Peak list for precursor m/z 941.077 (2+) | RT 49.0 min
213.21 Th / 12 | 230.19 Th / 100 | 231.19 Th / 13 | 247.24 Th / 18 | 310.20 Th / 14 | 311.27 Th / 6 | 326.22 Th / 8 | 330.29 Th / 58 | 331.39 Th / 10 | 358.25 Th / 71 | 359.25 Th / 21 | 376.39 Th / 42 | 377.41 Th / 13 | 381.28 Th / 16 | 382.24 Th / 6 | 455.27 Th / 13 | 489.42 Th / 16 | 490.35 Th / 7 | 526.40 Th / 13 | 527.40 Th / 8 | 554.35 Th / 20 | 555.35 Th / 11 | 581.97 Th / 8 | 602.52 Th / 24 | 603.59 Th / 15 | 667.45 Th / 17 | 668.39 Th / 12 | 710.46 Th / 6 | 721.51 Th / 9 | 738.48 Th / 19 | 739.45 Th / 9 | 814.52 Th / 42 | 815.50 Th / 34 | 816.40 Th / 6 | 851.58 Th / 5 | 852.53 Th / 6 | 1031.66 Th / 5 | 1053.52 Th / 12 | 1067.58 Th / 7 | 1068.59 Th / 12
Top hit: [TMT6plex]-QPVLAITDPDIIK[TMT6plex] [secure, 99%]
Molecular formula: C81[13C]8H151N17[15N]2O24
Theoretical neutral mass: 1880.1388 Da
Intensity explained: 52%
Backbone bonds with an ion: 10 of 12
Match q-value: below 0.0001
From protein: Cytochrome P450 3A13 (Cyp3a13, Q64464)
Organism: Mus musculus
Precursor neutral mass: 1880.139 Da
Residues whose order the peaks leave open: T7-D8, P9-D10
Peak labels:
213.21 Th / 12 <none> | 230.19 Th / 100 <none> | 231.19 Th / 13 <none> | 247.24 Th / 18 <none> | 310.20 Th / 14 <none> | 311.27 Th / 6 <none> | 326.22 Th / 8 <none> | 330.29 Th / 58 <a1> | 331.39 Th / 10 <none> | 358.25 Th / 71 <b1> | 359.25 Th / 21 <none> | 376.39 Th / 42 <y1> | 377.41 Th / 13 <y1 M+1> | 381.28 Th / 16 <none> | 382.24 Th / 6 <none> | 455.27 Th / 13 <b2> | 489.42 Th / 16 <y2> | 490.35 Th / 7 <y2 M+1> | 526.40 Th / 13 <a3> | 527.40 Th / 8 <none> | 554.35 Th / 20 <b3> | 555.35 Th / 11 <none> | 581.97 Th / 8 <none> | 602.52 Th / 24 <y3> | 603.59 Th / 15 <none> | 667.45 Th / 17 <b4> | 668.39 Th / 12 <none> | 710.46 Th / 6 <a5> | 721.51 Th / 9 <b5-NH3> | 738.48 Th / 19 <b5> | 739.45 Th / 9 <b5 M+1> | 814.52 Th / 42 <y5> | 815.50 Th / 34 <none> | 816.40 Th / 6 <none> | 851.58 Th / 5 <b6> | 852.53 Th / 6 <none> | 1031.66 Th / 5 <none> | 1053.52 Th / 12 <none> | 1067.58 Th / 7 <b8> | 1068.59 Th / 12 <none>

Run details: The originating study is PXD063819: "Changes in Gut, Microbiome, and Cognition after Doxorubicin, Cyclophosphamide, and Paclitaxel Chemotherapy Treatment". The sample derives from Mus musculus. Mice were treated with chemotherapy (doxorubicin, cyclophosphamide and paclitaxel) to relate intestinal inflammation, gut microbiome changes and cognitive changes. Proteins were quantified in one TMT multiplex combining treated and control samples, split into basic-pH super-fractions. Protein digestion was performed with trypsin. The instrument was Orbitrap Eclipse. Fragment tolerance: 0.5 m/z.